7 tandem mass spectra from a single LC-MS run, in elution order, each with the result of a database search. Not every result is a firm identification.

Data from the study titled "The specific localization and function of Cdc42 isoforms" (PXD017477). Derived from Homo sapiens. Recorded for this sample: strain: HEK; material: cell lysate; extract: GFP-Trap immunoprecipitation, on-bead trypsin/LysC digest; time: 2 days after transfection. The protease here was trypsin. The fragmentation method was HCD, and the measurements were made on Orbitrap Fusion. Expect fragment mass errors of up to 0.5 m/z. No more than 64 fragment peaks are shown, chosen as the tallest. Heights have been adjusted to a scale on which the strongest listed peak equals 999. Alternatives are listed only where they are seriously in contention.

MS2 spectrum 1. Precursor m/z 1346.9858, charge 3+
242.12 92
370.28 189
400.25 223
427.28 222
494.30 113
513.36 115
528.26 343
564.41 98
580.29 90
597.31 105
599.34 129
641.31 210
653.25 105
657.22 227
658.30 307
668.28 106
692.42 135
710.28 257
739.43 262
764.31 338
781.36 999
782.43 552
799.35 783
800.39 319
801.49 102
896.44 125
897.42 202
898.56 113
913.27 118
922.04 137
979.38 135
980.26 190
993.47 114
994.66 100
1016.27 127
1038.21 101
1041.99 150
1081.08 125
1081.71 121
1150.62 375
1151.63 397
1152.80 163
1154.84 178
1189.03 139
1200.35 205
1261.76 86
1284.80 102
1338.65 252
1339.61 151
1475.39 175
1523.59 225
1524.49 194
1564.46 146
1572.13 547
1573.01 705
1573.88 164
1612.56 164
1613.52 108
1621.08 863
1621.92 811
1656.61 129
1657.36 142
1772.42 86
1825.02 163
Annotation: 400.25: y3, 513.36: y4, 739.43: y6, 370.28: y6++, 897.42: y8, 1338.65: y12, 1154.84: y22++, 1475.39: y27++, 1621.08: y30++, 1656.61: y31++, 528.26: b6, 799.35: b9, 896.44: b10, 993.47: b11, 1284.80: b14, 1041.99: b21++, 980.26: y19-H3PO4++, 597.31: b7-H2O, 710.28: b8-H2O, 781.36: b9-H2O, 1081.08: b22-H2O++ or y30+++, 1523.59: y28++ or y29-H3PO4++, 1572.13: y29++ or b31++, 782.43: b9-H2O 13C, 800.39: b9 13C, 898.56: y8 13C, 1339.61: y12 13C
Candidate sequences:
- TGPSGQSLAPPPPPYRQPPGVPNGPSS[+79.9663]PTNESAPELPQR: 0.65
- TGPSGQSLAPPPPPYRQPPGVPNGPS[+79.9663]SPTNESAPELPQR: 0.15
- TGPSGQSLAPPPPPY[+79.9663]RQPPGVPNGPSSPTNESAPELPQR: 0.10
Localization is not certain.

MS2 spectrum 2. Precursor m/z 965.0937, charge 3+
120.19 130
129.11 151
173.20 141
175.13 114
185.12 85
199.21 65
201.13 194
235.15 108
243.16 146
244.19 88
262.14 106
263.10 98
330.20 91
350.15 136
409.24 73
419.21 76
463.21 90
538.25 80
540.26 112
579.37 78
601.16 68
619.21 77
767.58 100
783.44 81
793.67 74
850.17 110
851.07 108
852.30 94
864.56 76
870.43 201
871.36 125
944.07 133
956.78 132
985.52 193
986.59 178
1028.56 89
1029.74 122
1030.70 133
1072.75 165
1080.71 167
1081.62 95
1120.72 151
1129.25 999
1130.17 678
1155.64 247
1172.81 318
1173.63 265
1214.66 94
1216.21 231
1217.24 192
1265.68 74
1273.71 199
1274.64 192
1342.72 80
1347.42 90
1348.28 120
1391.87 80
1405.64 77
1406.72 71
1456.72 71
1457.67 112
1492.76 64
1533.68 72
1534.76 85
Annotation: 175.13: y1, 262.14: y2, 579.37: y5, 783.44: y7, 870.43: y8, 985.52: y9, 1155.64: y11, 1405.64: y13, 1492.76: y14, 1080.71: y21++, 1129.25: y22++, 1172.81: y23++, 1216.21: y24++, 1273.71: y25++, 1347.42: y26++, 201.13: b2, 463.21: b4, 330.20: b3-H2O, 619.21: b6-H2O, 173.20: a2, 120.19: immonium F, 871.36: y8 13C, 1406.72: y13 13C
Candidate sequences:
- LSFDSSPTSSTD[-18.0106]GHSSYGLDSGFCTISR: 0.10
- LSFDSSPTSST[-18.0106]DGHSSYGLDSGFCTISR: 0.10
- LSFDSSPTSS[-18.0106]TDGHSSYGLDSGFCTISR: 0.05
- LSFDSSPTSSTDGHS[-18.0106]SYGLDSGFCTISR: 0.05
Localization is not certain.

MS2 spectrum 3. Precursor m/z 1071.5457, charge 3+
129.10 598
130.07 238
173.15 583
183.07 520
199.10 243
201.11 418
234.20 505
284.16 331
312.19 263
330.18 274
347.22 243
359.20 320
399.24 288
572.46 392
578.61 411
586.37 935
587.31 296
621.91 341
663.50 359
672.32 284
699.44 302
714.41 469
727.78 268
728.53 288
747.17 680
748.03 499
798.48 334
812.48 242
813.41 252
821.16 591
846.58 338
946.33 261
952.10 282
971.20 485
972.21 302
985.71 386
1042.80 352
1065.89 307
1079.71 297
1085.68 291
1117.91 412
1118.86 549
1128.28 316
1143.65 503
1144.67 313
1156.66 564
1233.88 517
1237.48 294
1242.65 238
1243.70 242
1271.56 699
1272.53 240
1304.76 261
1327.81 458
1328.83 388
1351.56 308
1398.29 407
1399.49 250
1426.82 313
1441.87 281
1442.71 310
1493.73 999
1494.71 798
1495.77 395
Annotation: 946.33: y7, 1493.73: y12, 821.16: y13++, 985.71: y16++, 813.41: y21+++, 1271.56: y22++, 1143.65: b12, 572.46: b12++, 1242.65: b13, 621.91: b13++, 727.78: b15-H2O++, 672.32: b14++ or y5-H2O, 1144.67: b12 13C, 1494.71: y12 13C
Candidate sequences:
- KLTAGEACAQGLVTEVFPDSTFQKEVWTR with an M+1 precursor: 0.90

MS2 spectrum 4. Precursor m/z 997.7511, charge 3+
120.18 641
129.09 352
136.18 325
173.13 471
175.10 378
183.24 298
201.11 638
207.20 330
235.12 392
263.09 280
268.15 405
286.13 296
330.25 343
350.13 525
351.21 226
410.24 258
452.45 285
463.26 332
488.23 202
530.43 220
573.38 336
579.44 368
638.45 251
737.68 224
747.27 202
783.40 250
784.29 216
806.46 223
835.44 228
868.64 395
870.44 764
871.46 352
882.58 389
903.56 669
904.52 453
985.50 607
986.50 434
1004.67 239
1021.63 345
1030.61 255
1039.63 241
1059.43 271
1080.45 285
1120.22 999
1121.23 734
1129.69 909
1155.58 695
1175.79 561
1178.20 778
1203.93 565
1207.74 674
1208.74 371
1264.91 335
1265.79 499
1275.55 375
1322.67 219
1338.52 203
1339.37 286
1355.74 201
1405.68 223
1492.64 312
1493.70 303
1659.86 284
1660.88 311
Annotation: 175.10: y1, 579.44: y5, 783.40: y7, 870.44: y8, 985.50: y9, 1155.58: y11, 1405.68: y13, 1129.69: y21++, 1178.20: y22++, 1264.91: y24++, 1322.67: y25++, 201.11: b2, 463.26: b4, 835.44: b8, 806.46: y15-H3PO4++, 330.25: b3-H2O, 173.13: a2, 1080.45: y21-H3PO4++ or y10-H2O, 120.18: immonium F, 136.18: immonium Y, 871.46: y8 13C, 986.50: y9 13C
Candidate sequences:
- LSFDSSPTSSTDGHS[+79.9663]SYGLDSGFCTISR: 0.40
- LSFDSSPTSS[+79.9663]TDGHSSYGLDSGFCTISR: 0.20
- LSFDSSPTSST[+79.9663]DGHSSYGLDSGFCTISR: 0.15
- LSFDSSPTSSTDGHSS[+79.9663]YGLDSGFCTISR: 0.05
Localization is not certain.

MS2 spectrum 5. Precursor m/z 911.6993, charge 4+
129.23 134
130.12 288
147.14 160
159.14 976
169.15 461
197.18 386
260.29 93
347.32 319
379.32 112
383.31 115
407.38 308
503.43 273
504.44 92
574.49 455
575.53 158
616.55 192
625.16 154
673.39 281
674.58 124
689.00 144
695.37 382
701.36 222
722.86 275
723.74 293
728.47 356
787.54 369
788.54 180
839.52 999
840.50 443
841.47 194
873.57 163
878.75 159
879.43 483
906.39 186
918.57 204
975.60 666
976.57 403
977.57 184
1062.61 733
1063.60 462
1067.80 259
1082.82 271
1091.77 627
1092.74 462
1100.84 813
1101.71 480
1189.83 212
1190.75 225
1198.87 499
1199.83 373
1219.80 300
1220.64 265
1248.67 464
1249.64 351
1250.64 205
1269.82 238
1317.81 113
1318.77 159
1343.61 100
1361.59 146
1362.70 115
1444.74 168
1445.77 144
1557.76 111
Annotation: 147.14: y1, 260.29: y2, 347.32: y3, 503.43: y5, 574.49: y6, 673.39: y7, 787.54: y8, 918.57: y9, 975.60: y10, 1062.61: y11, 1248.67: y12, 625.16: y12++, 1444.74: y14, 407.38: b4, 839.52: b8, 1219.80: b11, 1318.77: b12, 906.39: b17++, 701.36: b20+++, 1100.84: b21++, 1198.87: b23++, 129.23: y1-H2O, 130.12: y1-NH3, 1091.77: b21-H2O++, 1189.83: b23-H2O++, 379.32: a4, 159.14: immonium W, 575.53: y6 13C, 674.58: y7 13C, 788.54: y8 13C, 840.50: b8 13C, 1063.60: y11 13C, 1220.64: b11 13C, 1249.64: y12 13C, 1445.77: y14 13C
Candidate sequences:
- LGVHPLSC[+31.9898]HGWVLGEHGDSSVPVWSGMNVAGVSLK: 0.35

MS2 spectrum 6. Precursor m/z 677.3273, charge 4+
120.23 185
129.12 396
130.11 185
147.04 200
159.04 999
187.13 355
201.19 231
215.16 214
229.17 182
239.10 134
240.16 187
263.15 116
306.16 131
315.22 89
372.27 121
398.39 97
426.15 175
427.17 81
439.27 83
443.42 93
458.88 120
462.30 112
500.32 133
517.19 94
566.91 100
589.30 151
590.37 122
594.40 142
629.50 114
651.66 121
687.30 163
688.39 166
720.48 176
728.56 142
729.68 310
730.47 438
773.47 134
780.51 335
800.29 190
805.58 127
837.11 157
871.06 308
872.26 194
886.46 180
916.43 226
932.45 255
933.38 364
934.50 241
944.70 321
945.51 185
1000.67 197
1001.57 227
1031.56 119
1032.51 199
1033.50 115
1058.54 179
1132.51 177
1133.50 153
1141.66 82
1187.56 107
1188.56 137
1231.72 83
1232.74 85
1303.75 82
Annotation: 147.04: y1, 315.22: y3, 372.27: y4, 500.32: y5, 730.47: y7, 916.43: y8, 458.88: y8++, 1132.51: y10, 566.91: y10++, 1231.72: y11, 720.48: y13++, 871.06: y16++, 944.70: y17++, 1058.54: y19++, 129.12: y1-H2O, 201.19: y2-NH3, 239.10: b2-H2O, 240.16: b2-NH3, 426.15: b3-NH3, 687.30: b5-H2O, 800.29: b6-H2O, 886.46: b15-H2O++, 229.17: a2, 120.23: immonium F, 159.04: immonium W, 1133.50: y10 13C
Candidate sequences:
- QQWFDLFSDVHAVCLWDDKGPAK with an M+1 precursor: 0.90

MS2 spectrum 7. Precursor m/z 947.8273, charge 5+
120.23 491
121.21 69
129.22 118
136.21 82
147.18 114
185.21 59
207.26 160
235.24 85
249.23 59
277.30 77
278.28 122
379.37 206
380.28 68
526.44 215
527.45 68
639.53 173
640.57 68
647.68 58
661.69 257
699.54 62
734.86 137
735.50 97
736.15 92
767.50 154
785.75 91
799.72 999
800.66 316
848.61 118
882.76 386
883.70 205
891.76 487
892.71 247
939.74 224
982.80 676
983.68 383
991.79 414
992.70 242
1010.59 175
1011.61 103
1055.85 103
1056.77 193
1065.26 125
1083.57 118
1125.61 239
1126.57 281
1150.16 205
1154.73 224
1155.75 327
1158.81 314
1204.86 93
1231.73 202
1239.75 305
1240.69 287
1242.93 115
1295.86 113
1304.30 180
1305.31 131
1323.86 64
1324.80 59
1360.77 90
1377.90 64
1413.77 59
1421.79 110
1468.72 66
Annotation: 147.18: y1, 278.28: y2, 379.37: y3, 526.44: y4, 639.53: y5, 767.50: y6, 1010.59: y8, 1125.61: y9, 1154.73: y19++, 1239.75: y21++, 1304.30: y22++, 1377.90: y23++, 235.24: b2, 1083.57: b9, 661.69: b11++, 734.86: b12++, 799.72: b13++, 891.76: b15++, 991.79: b17++, 1065.26: b18++, 882.76: b23+++, 1126.57: b29+++, 1242.93: b32+++, 129.22: y1-H2O, 207.26: a2, 120.23: immonium F, 136.21: immonium Y, 527.45: y4 13C, 640.57: y5 13C, 1011.61: y8 13C
Candidate sequences:
- AYYRGDIMITHFEPSISFEGLCNEVRD[-18.0106]M[+15.9949]CSFDNEQLFTMK: 0.15
- AYYRGDIMITHFEPSISFEGLCNEVRDM[+15.9949]CS[-18.0106]FDNEQLFTMK: 0.10
- AYYRGDIMITHFEPSISFEGLCNE[-18.0106]VRDM[+15.9949]CSFDNEQLFTMK: 0.05
Localization is not certain.